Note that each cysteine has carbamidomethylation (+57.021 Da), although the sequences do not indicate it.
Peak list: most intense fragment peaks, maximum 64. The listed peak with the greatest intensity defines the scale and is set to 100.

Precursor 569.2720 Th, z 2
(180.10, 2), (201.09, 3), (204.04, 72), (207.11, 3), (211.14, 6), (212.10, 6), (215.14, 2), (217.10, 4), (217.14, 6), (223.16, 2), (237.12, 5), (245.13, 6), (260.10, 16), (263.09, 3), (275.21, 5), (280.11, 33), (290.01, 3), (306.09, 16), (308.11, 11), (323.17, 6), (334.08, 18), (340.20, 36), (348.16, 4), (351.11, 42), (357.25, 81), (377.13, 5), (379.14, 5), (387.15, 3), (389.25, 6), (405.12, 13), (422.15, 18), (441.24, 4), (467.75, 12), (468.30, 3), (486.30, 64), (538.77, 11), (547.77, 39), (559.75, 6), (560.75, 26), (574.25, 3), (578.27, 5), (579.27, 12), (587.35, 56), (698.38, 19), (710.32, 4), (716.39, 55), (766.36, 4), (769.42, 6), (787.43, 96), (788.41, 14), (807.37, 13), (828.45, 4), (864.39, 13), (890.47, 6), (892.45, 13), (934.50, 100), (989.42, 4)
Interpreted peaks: 275.21: y2, 389.25: y3, 486.30: y4, 587.35: y5, 716.39: y6, 787.43: y7, 934.50: y8, 467.75: y8(2+), 204.04: b1, 351.11: b2, 422.15: b3, 698.38: y6-H2O, 769.42: y7-H2O, 560.75: precursor-NH3(2+), 201.09: AE internal, 212.10: PN internal, 340.20: PNK internal, 348.16: FAE internal, 441.24: TPNK internal
Putative IDs:
  (+43.01)-CFAETPNKK	0.99
Modified residues: carbamylation on the N-terminus | Elemental formula: C48H76N14O16S | Precursor mass error: +0.9 ppm | Protein's organism: Homo sapiens

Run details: Sample organism: Homo sapiens. Experimental condition: run type: fraction series; material: cell lysate tryptic digest; method: 2D SCX-RP UHPLC-MS/MS, long gradients; fraction: SCX 20 mM salt step. Enzymatic digestion was performed using trypsin. MS/MS fragmentation: HCD.